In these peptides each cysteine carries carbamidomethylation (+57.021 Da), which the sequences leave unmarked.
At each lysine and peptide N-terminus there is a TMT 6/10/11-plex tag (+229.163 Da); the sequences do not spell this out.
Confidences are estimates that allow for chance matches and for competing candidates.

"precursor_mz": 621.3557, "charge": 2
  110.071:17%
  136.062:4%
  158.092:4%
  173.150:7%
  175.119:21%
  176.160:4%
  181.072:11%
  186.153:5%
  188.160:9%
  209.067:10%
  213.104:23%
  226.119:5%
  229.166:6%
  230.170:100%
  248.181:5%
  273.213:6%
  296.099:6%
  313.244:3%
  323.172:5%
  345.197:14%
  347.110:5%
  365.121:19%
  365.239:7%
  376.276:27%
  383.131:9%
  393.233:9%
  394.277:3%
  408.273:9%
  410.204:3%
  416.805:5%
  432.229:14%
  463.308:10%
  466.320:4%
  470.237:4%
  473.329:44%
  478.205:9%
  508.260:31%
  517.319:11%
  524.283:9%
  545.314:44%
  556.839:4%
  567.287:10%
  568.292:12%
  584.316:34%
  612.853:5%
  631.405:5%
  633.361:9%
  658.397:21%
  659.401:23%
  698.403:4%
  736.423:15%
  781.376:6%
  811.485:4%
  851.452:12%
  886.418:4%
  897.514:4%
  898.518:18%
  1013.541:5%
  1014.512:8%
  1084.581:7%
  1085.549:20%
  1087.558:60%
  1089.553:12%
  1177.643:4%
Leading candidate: DSLIPPQSR (good)
Formula: C51[13C]4H93N14[15N]O17
Theoretical neutral mass: 1240.6978 Da
Precursor error: -0.8 ppm
Backbone bonds with an ion: 5 of 8
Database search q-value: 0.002
Organism: Homo sapiens
Residues whose order the peaks leave open: P5-S8
Matched peaks: y1 at 175.12 | y5 at 584.32 | y8 at 897.51 | b1 at 345.20 | b2 at 432.23 | b3 at 545.31 | b4 at 658.40 | y1-NH3 at 158.09 | y4-NH3 at 470.24 | y5-NH3 at 567.29 | a3 at 517.32 | internal PPQ at 323.17 | internal PPQS at 410.20 | intact tag at 230.17

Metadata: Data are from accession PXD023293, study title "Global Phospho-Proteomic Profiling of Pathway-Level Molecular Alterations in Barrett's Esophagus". Sample origin: Homo sapiens. Conditions of this sample: material: esophageal biopsy; multiplexed: Barrett's esophagus, paired adjacent normal and non-Barrett's control biopsies. Peptides were produced with trypsin as the protease. The spectra were recorded on Q Exactive HF-X. Processing: isotope clusters collapsed and converted to charge 1; other peaks left as measured.